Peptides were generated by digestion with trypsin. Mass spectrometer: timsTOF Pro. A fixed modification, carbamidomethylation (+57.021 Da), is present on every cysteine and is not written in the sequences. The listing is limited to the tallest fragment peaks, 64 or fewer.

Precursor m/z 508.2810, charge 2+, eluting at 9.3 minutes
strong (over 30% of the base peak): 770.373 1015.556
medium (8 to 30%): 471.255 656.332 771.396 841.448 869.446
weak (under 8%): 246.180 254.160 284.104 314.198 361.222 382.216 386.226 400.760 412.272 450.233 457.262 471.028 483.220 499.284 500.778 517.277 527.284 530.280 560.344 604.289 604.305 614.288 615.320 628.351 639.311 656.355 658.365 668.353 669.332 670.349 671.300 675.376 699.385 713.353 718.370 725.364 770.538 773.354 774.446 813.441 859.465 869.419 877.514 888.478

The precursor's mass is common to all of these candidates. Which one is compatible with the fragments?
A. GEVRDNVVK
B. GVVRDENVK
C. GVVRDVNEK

B fits best.

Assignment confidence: 99%
Annotation: 770.373 [b7]; 841.448 [y7-18]; 656.332 [b6]; 869.446 [b8]; 471.255 [y4-18]; 527.284 [b5]; 412.272 [b4]; 859.465 [y7]; 246.180 [y2]; 604.289 [y5]; 639.311 [b6-17]